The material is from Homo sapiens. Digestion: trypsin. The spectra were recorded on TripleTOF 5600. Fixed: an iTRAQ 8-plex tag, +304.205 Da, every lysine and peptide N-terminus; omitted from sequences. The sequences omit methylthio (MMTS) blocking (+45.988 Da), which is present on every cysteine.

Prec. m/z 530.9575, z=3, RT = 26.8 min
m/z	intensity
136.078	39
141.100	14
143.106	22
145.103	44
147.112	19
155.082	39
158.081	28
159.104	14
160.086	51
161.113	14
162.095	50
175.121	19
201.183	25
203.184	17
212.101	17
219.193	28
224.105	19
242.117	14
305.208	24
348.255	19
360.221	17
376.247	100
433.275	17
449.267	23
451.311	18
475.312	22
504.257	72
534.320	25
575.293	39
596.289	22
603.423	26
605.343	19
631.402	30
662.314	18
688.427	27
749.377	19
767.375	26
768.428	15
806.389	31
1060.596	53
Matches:
* AVGVGPGSSAGSNAR (0.99)
PTMs: only the fixed ones
Elemental formula: C58[13C]7H111N22[15N]O23
Theoretical neutral mass: 1589.8428 Da
Precursor mass error: +4.9 ppm
Protein: Tight junction protein ZO-3 (TJP3, O95049)
Position in protein: 557-571
Organism: Homo sapiens
Neutral mass: 1589.851 Da
Assignments:
- b(1), 376.247
- y(5), 504.257
- y(6), 575.293
- y(9), 806.389
- b(4), 631.402
- b(5), 688.427
- b(2), 475.312
- a(1), 348.255
- y(1), 175.121
- y(7), 662.314
- int. GPG, 212.101